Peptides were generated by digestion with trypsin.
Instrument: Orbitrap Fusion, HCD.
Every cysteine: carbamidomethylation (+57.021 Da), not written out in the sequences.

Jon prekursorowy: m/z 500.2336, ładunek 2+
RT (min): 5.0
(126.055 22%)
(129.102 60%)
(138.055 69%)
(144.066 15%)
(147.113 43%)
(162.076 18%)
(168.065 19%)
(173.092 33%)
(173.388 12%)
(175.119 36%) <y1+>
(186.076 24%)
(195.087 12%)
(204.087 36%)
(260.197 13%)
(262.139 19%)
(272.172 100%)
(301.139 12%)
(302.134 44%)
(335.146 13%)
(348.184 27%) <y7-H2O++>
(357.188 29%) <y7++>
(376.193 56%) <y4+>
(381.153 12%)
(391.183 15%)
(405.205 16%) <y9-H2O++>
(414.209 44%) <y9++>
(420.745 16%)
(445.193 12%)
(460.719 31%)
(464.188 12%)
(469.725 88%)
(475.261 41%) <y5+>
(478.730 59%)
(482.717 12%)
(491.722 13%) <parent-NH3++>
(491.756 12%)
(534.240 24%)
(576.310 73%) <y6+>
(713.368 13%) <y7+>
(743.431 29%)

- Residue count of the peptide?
  The peptide has 10 residues.

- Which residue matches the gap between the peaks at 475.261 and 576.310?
  The residue matching the gap of 101.049 is threonine (T), residue mass 101.048.

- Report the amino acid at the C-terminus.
  Residue: arginine (R).

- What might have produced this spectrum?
  1) (carb)-EGGHTVGSGR - 0.85

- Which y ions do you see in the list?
  y1, y4, y5, y6, y7 and y9.

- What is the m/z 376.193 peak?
  It is y4+ at m/z 376.193: the last 4 residues (GSGR), charge 1+.